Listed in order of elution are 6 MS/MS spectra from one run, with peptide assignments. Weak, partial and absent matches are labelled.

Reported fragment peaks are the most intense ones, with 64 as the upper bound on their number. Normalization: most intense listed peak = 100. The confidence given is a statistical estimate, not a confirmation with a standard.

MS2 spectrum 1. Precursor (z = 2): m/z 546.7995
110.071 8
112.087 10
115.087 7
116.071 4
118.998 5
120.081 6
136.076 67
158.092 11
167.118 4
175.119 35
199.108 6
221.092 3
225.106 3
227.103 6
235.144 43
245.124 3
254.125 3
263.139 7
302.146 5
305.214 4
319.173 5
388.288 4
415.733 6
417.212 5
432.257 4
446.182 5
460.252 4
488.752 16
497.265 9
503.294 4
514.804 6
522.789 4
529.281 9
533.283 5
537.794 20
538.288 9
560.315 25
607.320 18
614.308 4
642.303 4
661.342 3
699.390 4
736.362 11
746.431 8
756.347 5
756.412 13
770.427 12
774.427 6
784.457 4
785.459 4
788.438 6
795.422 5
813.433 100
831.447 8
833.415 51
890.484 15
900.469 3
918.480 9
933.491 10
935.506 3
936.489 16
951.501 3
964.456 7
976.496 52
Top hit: AGFTRVAAGSR
Match confidence: low, 55%
Other contenders: none
Observed mass: 1091.584 Da
Peak identities: 175.119 = y1, 319.173 = y3, 560.315 = y6, 533.283 = b5, 774.427 = b8, 831.447 = b9, 918.480 = b10, 158.092 = y1-NH3, 245.124 = y2-NH3, 302.146 = y3-NH3, 699.390 = y7-NH3, 756.412 = b8-H2O, 813.433 = b9-H2O, 900.469 = b10-H2O, 746.431 = a8, 890.484 = a10, 537.794 = parent-H2O(2+), 538.288 = parent-NH3(2+), 112.087 = imm. R-NH3, 120.081 = imm. F

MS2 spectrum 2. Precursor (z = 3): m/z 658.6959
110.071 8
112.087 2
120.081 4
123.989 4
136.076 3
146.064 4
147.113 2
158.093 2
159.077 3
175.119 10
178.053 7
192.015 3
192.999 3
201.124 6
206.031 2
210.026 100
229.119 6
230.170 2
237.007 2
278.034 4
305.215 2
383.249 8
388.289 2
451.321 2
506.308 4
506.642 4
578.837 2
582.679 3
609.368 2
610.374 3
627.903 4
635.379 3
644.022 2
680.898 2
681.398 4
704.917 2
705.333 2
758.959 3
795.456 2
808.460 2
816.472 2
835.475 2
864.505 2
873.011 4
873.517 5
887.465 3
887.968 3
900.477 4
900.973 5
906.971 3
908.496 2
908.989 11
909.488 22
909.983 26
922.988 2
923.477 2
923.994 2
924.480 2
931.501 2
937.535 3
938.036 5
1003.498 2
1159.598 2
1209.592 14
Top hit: TGENFRLIYDTK(tmtpro)GR
Match confidence: moderate, 65%
Other contenders: none
Observed mass: 1973.066 Da
Peak identities: 175.119 = y1, 383.249 = y4(2+), 578.837 = y7(2+), 635.379 = y8(2+), 159.077 = b2, 705.333 = b6, 931.501 = b8, 1209.592 = b10, 900.477 = b13(2+), 158.093 = y1-NH3, 704.917 = y9-NH3(2+), 835.475 = y11-NH3(2+), 112.087 = imm. R-NH3, 120.081 = imm. F, 136.076 = imm. Y, 305.215 = tag ion, 900.973 = b13(2+) iso1

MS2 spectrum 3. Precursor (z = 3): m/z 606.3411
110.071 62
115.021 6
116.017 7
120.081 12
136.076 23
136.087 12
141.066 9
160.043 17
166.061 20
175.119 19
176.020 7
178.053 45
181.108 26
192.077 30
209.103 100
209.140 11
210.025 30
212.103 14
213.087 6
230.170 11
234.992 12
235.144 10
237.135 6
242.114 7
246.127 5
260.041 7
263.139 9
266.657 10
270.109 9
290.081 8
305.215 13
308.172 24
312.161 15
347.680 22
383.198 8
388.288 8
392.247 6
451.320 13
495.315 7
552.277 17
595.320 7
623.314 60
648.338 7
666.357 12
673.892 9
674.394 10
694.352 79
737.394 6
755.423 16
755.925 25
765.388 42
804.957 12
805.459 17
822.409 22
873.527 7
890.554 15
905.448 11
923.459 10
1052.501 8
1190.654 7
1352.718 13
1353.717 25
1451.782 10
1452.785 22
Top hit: AHVYVEEVPWK(tmtpro)R
Match confidence: very high, 99%
Other contenders: none
Monoisotopic mass: 1815.9956 Da
Intensity explained: 34%
Bond coverage: 6 of 11
Observed mass: 1816.001 Da
Peak identities: 175.119 = y1, 890.554 = y4, 495.315 = y5(2+), 673.892 = y8(2+), 755.423 = y9(2+), 804.957 = y10(2+), 209.103 = b2, 308.172 = b3, 873.527 = y4-NH3, 181.108 = a2, 110.071 = imm. H, 136.076 = imm. Y, 305.215 = tag ion, 674.394 = y8(2+) iso1, 755.925 = y9(2+) iso1, 805.459 = y10(2+) iso1

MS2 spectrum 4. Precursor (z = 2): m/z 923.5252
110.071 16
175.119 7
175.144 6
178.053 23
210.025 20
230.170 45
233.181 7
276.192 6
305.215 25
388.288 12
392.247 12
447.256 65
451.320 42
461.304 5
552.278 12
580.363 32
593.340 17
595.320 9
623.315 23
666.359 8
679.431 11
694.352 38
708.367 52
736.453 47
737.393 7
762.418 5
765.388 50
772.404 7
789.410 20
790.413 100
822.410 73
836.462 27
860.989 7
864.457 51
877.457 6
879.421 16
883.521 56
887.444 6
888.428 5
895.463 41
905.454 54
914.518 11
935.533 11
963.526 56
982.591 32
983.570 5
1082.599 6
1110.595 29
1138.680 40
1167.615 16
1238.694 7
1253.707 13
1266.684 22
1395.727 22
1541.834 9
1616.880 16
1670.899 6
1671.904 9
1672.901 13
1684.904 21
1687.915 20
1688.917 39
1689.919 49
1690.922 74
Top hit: C(cam)K(tmtpro)DGVVFGVEK(tmtpro)
Match confidence: very high, 99%
Other contenders: none
Monoisotopic mass: 1845.0316 Da
Intensity explained: 43%
Bond coverage: 9 of 10
Observed mass: 1845.036 Da
Peak identities: 451.320 = y1, 580.363 = y2, 679.431 = y3, 736.453 = y4, 883.521 = y5, 982.591 = y6, 1138.680 = y8, 1253.707 = y9, 593.340 = b2, 708.367 = b3, 765.388 = b4, 864.457 = b5, 963.526 = b6, 1110.595 = b7, 1167.615 = b8, 1266.684 = b9, 1395.727 = b10, 737.393 = a4, 836.462 = a5, 935.533 = a6, 1082.599 = a7, 1238.694 = a9, 914.518 = parent-H2O(2+), 305.215 = tag ion

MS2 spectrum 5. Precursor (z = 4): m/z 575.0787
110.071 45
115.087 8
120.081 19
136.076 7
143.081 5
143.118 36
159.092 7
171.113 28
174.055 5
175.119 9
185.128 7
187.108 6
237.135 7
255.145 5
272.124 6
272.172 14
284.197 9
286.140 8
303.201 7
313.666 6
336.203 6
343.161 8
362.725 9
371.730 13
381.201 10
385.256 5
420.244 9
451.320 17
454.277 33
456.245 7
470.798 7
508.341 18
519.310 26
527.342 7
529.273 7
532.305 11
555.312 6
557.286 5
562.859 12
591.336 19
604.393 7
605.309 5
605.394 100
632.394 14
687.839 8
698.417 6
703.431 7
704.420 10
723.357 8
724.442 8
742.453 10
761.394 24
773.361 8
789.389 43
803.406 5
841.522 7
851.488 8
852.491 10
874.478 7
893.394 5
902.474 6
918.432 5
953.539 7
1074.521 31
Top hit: GVDRTPYLGDVAIVVHPGK(tmtpro)
Match confidence: very high, 99%
Other contenders: none
Monoisotopic mass: 2296.2864 Da
Intensity explained: 61%
Bond coverage: 14 of 18
Observed mass: 2296.286 Da
Peak identities: 451.320 = y1, 508.341 = y2, 605.394 = y3, 303.201 = y3(2+), 742.453 = y4, 371.730 = y4(2+), 841.522 = y5, 470.798 = y6(2+), 527.342 = y7(2+), 562.859 = y8(2+), 698.417 = y11(2+), 272.124 = b3, 529.273 = b5, 313.666 = b6(2+), 789.389 = b7, 902.474 = b8, 1074.521 = b10, 724.442 = y4-H2O, 761.394 = a7, 874.478 = a8, 143.118 = LG-CO internal, 171.113 = LG internal, 185.128 = AI internal, 237.135 = VH internal, 284.197 = VAI internal, 286.140 = LGD internal, 336.203 = VVH internal, 343.161 = GDVA internal, 110.071 = imm. H, 136.076 = imm. Y

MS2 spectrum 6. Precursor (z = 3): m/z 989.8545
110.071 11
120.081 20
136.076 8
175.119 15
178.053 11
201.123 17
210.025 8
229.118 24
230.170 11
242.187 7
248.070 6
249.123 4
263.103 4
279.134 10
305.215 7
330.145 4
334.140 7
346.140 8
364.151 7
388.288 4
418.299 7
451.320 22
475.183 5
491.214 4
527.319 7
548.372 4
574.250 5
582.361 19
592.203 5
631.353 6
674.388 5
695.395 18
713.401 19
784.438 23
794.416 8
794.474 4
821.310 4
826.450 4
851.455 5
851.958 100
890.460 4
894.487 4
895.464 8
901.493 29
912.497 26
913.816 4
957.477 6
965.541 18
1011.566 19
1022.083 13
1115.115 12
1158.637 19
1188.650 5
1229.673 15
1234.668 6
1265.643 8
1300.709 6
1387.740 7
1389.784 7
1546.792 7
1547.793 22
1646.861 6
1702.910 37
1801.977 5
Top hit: (tmtpro)-AEAHQAVAFQFTVTPDGVDFRLSR via the M+1 peak
Match confidence: low, 60%
Other contenders: none
Observed mass: 2966.542 Da (M+1 peak)
Peak identities: 175.119 = y1, 713.401 = b4, 912.497 = b6, 1011.566 = b7, 1229.673 = b9, 695.395 = b4-H2O, 894.487 = b6-H2O, 895.464 = b6-NH3, 1387.740 = b23-H2O(2+), 110.071 = imm. H, 120.081 = imm. F

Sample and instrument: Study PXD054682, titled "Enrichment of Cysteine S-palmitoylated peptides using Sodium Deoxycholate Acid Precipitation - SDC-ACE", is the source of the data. Species in the dataset: Acyrthosiphon pisum and Mus musculus. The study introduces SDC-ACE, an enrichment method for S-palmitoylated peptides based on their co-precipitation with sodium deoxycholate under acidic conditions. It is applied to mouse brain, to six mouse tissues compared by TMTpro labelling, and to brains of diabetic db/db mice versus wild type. The sample: material: tissue membrane protein fraction (pooled TMT mix of six tissues); tmt channels: kidney, heart, brain, liver, brown adipose tissue, white adipose tissue (2 replicates each), tissue mixture; extract: SDC-ACE enriched de-palmitoylated peptides; method: TMTpro labelling, high pH RP fractionation, Orbitrap Exploris 480, HCD; fraction: high pH fraction 05. The peptides come from proteins digested with trypsin. How were the ions fragmented? By HCD.